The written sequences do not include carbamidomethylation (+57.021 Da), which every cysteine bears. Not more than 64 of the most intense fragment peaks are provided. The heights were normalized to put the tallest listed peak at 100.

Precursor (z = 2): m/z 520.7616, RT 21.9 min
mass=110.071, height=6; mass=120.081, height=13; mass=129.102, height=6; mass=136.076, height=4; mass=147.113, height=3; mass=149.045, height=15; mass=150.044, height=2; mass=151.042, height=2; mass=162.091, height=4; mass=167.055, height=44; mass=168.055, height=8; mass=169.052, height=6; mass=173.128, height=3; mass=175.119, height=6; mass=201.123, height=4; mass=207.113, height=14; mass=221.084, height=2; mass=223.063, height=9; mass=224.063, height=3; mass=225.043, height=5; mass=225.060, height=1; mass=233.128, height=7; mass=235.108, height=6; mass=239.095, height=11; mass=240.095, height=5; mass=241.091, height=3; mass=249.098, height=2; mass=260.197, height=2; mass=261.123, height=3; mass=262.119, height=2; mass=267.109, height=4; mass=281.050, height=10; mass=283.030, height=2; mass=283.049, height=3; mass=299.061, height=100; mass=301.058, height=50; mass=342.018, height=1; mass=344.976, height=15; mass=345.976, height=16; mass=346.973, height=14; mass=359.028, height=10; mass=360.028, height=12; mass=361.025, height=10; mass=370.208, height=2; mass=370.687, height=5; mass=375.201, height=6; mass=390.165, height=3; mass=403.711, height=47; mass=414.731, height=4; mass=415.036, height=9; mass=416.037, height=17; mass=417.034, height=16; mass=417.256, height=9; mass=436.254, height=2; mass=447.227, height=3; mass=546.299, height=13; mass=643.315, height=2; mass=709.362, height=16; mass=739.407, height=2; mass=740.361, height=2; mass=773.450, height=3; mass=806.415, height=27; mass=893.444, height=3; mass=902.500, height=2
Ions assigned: 120.08 imm F | 136.08 imm Y | 175.12 y1 | 207.11 a2 | 235.11 b2 | 390.17 PYE internal | 403.71 y5++ | 417.26 y2 | 447.23 y6++ | 546.30 y3 | 709.36 y4 | 806.42 y5 | 893.44 y6
Ranked matches:
1. FSPYEK(gg)R, 99%
Precursor mass error: -0.0 ppm | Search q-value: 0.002 | Source protein: 60S ribosomal protein L36 (A0A0F7SLD4) | Species: Phaffia rhodozyma | Cleavage: one end was not made by the enzyme | Residues whose order the peaks leave open: none

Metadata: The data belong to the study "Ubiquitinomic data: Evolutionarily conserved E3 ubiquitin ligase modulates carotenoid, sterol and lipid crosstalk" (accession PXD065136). The sample was obtained from Phaffia rhodozyma. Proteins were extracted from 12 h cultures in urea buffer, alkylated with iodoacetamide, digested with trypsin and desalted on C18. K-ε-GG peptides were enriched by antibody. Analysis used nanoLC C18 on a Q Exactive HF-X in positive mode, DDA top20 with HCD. Conditions of this sample: strain: CBS 6938; genotype: wild type; material: cells; time: 12 h culture; extract: K-ε-GG ubiquitin remnant peptide enrichment. Cleaved with trypsin. Precursors were fragmented using HCD; instrument: Q Exactive HF-X.